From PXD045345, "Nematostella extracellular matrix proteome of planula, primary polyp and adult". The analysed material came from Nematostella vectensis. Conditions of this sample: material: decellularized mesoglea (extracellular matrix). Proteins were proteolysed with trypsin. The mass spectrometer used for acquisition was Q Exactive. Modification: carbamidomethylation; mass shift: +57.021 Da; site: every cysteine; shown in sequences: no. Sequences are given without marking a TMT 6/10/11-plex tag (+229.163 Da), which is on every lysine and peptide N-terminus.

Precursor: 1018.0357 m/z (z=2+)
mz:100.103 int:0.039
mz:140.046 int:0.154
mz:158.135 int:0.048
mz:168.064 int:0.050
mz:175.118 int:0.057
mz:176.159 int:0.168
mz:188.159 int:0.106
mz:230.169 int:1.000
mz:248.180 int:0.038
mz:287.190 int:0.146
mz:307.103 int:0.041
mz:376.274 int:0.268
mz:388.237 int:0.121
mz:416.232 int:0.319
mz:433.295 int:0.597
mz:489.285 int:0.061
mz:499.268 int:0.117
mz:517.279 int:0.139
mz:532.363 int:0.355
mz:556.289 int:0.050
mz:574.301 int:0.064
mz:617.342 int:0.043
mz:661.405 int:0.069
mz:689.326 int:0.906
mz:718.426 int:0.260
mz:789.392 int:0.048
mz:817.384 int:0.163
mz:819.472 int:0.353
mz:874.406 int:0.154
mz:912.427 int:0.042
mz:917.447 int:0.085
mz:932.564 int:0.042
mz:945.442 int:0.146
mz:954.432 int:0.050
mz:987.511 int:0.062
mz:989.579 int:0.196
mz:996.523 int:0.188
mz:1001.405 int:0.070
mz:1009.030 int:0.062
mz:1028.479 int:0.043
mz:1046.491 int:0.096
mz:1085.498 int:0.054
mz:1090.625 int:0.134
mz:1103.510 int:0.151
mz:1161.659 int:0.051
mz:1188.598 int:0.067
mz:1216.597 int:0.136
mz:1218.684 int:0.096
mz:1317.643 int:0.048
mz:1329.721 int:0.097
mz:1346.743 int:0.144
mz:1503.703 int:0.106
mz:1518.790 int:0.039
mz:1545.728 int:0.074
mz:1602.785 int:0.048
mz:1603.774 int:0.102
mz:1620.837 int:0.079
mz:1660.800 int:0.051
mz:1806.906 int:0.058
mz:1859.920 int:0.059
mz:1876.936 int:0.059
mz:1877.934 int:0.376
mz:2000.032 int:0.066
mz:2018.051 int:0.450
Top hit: GETGDQGATGITGEVGK
Probability correct: 99%
Modified residues: only the fixed ones; Calculated mass: 2034.0635 Da; Share of listed intensity explained: 74%; Bond coverage: 16 of 16; Precursor neutral mass: 2034.057 Da; Order taken from the database: none
Assigned peaks: intact tag (230.169) | b1 (287.190) | y1 (376.274) | a2 (388.237) | b2 (416.232) | y2 (433.295) | a3 (489.285) | b3-18 (499.268) | b3 (517.279) | y3 (532.363) | b4-18 (556.289) | b4 (574.301) | y4 (661.405) | b5 (689.326) | y5 (718.426) | a6 (789.392) | b6 (817.384) | y6 (819.472) | b7 (874.406) | a8 (917.447) | y7 (932.564) | b8 (945.442) | y8 (989.579) | prec-18^2 (1009.030) | b9-18 (1028.479) | b9 (1046.491) | b10-18 (1085.498) | y9 (1090.625) | b10 (1103.510) | y10 (1161.659) | a11 (1188.598) | b11 (1216.597) | y11 (1218.684) | b12 (1317.643) | y12-17 (1329.721) | y12 (1346.743) | b14 (1503.703) | y14 (1518.790) | b15 (1602.785)